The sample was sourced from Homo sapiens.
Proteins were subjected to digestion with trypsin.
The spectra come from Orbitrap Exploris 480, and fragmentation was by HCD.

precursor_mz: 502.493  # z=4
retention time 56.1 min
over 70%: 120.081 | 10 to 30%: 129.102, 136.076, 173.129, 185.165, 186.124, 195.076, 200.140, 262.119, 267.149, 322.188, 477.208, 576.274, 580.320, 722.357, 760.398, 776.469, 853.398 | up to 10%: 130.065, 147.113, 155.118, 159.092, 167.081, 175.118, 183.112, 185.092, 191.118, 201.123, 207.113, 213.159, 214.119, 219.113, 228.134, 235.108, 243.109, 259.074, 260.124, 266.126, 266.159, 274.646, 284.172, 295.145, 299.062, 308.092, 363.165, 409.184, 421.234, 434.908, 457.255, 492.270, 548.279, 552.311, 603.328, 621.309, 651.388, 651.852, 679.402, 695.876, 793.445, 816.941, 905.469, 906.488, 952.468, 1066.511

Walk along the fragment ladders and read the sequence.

The precursor m/z of 502.493 at charge 4+ translates to a neutral mass of 2005.943 Da.

The y series is read from the C-terminus and starts from water plus a proton (19.018):
y1 147.113: +128.095 = K
y2 284.172: +137.059 = H
y3 421.234: +137.062 = H
y4 492.270: +71.036 = A
y5 621.309: +129.039 = E
y6 722.357: +101.048 = T
y7 853.398: +131.041 = M
y8 952.468: +99.070 = V
y9 1066.511: +114.043 = N
Taking the last y ion from MH+ leaves 940.44 = a gap of unknown composition

b ions read from the N-terminal end; the starting point is a proton (1.007):
b2 235.108: +234.101 = tentatively A + Y, or F + S, or H + P, order unknown
b3 363.165: +128.057 = Q
b4 477.208: +114.043 = N
b5 576.274: +99.066 = V

Across the two ladders, b 576.274 to the complement of y 1066.511: 365.17 = a gap of unknown composition

So far the sequence reads [234.101]QNV[365.17]NVMTEAHHK, with masses in place of the unread parts.

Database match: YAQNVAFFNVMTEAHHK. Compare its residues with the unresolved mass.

- YA: calculated 234.100, observed 234.101
- AFF: calculated 365.174, observed 365.17
Calculated mass 2005.947 Da; observed 2005.943 Da.

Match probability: 99%
Explained peaks: y1+ at 147.113, y2+ at 284.172, y3+ at 421.234, y4+ at 492.270, y5+ at 621.309, y6+ at 722.357, y7+ at 853.398, y8+ at 952.468, y9+ at 1066.511, b2+ at 235.108, b3+ at 363.165, b4+ at 477.208, b5+ at 576.274, y1-H2O+ at 129.102, y2-H2O+ at 266.159, y2-NH3+ at 267.149, a2+ at 207.113, a5+ at 548.279, internal NV-CO at 186.124, internal AF-CO at 191.118, internal NV at 214.119, internal AF at 219.113, internal QN at 243.109, internal FN at 262.119, internal FF at 295.145, internal FFN at 409.184, imm. F at 120.081, imm. Y at 136.076